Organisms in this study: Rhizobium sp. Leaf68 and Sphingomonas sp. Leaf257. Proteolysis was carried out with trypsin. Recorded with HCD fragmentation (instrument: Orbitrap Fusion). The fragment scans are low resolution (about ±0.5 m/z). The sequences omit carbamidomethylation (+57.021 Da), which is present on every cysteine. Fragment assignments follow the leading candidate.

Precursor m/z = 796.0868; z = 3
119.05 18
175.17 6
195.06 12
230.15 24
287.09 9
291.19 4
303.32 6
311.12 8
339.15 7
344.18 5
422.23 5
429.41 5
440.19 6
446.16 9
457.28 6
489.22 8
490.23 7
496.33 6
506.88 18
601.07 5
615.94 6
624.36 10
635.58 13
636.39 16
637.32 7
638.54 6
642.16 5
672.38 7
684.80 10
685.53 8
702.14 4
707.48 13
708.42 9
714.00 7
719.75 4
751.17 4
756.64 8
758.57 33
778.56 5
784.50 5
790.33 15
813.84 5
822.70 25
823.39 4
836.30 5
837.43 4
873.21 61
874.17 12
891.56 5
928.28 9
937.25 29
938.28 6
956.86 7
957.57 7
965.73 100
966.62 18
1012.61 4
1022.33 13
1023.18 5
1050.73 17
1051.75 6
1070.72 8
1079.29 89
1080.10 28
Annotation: 175.17 is y(1) | 230.15 is b(2) | 287.09 is b(3) | 344.18 is b(4) | 440.19 is b(5)-NH3 | 446.16 is y(4) | 457.28 is b(5) | 506.88 is y(9)++ | 624.36 is b(7)-H2O | 635.58 is y(12)++ | 642.16 is b(7) | 672.38 is y(6) | 684.80 is y(13)++ | 758.57 is y(14)++ | 790.33 is p-H2O+++ | 822.70 is y(15)++ | 873.21 is y(16)++ | 937.25 is y(17)++ | 965.73 is y(18)++ | 1022.33 is y(19)++ | 1050.73 is y(20)++ | 1079.29 is y(21)++
Match: TQGGLGQTQFVAADIARPETVAR
Match confidence: very high
Lower-ranked matches: none
PTMs: none | Mass error: -0.6 ppm | Order not fixed by the main ion series: T1-Q2, A12-D14, I15-R17, P18-E19, T20-A22